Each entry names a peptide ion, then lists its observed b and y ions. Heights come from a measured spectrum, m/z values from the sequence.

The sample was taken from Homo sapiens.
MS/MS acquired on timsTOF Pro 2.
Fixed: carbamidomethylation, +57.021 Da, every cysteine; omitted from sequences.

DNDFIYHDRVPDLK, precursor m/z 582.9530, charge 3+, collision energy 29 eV
260.197	43	y2
345.104	55	b3
472.277	15	y4
490.270	100	y8++
492.173	12	b4
571.801	79	y9++
588.757	43	b9++
605.257	15	b5
628.343	65	y10++
701.878	13	y11++
744.331	41	b12++
759.391	16	y12++
842.473	16	y7
979.532	43	y8
1142.595	66	y9

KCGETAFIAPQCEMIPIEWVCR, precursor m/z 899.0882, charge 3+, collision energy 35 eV
335.150	9	y2
397.679	7	b7++
434.218	4	y3
454.221	7	b8++
480.242	83	y7++
489.739	5	b9++
536.784	7	y8++
576.245	8	b5
602.295	15	b11++
602.304	10	y9++
620.297	8	y4
647.282	9	b6
682.310	11	b12++
746.832	20	b13++
746.841	18	y11++
749.340	16	y5
794.350	10	b7
812.352	23	b14++
859.397	22	y13++
862.424	11	y6
868.894	15	b15++
894.915	21	y14++
907.434	30	b8
959.477	67	y7
978.471	100	b9
1024.991	12	y16++
1038.484	4	b18++
1072.561	16	y8
1075.524	8	b10
1131.523	8	b19++
1181.057	9	b20++
1203.583	18	b11
1203.601	23	y9
1363.613	4	b12
1492.656	9	b13
1492.675	16	y11
1623.696	8	b14

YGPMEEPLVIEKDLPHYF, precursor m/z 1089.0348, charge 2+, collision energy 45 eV
449.185	47	b4
466.208	45	y3
563.261	100	y4
578.228	26	b5
676.345	32	y5
707.271	28	b6
791.372	32	y6
1016.476	53	b9
1048.510	67	y8
1129.560	14	b10
1258.602	14	b11
1470.799	54	y12
1501.724	19	b13
1599.842	33	y13

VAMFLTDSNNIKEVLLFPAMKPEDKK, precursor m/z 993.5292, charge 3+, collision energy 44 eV
275.208	11	y2
302.153	38	b3
390.235	34	y3
449.222	71	b4
522.281	72	y9++
562.306	54	b5
595.816	63	y10++
616.330	46	y5
652.358	100	y11++
663.353	30	b6
732.364	52	b13++
744.425	14	y6
778.380	12	b7
781.898	46	b14++
838.440	26	b15++
946.503	33	y8
1000.566	24	y17++
1043.555	36	y9
1093.498	22	b10
1101.104	26	y19++
1158.617	54	y20++
1190.624	61	y10
1206.582	12	b11
1209.141	34	y21++
1265.683	11	y22++
1295.176	88	b23++
1303.708	11	y11
1339.217	16	y23++
1352.690	42	b24++
1404.737	12	y24++
1416.737	12	b25++
1416.792	11	y12
1463.720	49	b13
1562.788	12	b14

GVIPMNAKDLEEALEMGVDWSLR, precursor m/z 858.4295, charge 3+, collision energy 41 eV
375.235	84	y3
676.341	18	y5
832.431	100	y7
963.472	18	y8
1205.598	18	y10

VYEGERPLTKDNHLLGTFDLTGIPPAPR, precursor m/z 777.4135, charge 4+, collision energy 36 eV
263.139	27	b2
269.161	40	y5++
272.172	19	y2
343.209	19	y3
392.182	36	b3
416.203	10	b7++
440.262	41	y4
449.203	24	b4
537.314	100	y5
587.317	37	b10++
644.830	28	b11++
650.398	29	y6
707.420	20	y7
770.381	33	b13++
808.468	10	y8
826.923	6	b14++
883.465	6	b15++
911.976	23	b16++
921.552	4	y9
962.500	18	b17++
1045.531	19	b9
1093.547	32	b19++
1150.089	26	b20++
1200.613	29	b21++
1229.124	16	b22++
1285.666	4	b23++

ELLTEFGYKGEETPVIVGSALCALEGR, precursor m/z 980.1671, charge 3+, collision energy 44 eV
361.183	26	y3
457.266	55	b4
541.282	84	b9++
545.304	57	y5
566.793	49	y11++
586.308	24	b5
623.335	37	y12++
705.335	51	y6
733.377	40	b6
749.359	38	b13++
797.885	36	b14++
818.419	78	y7
847.420	31	b15++
889.456	26	y8
953.496	48	b17++
976.488	72	y9
1033.510	94	y10
1132.578	97	y11
1241.618	100	y23++
1245.662	42	y12
1292.142	45	y24++
1441.783	16	y14
1497.711	24	b13
1594.764	33	b14
1693.832	12	b15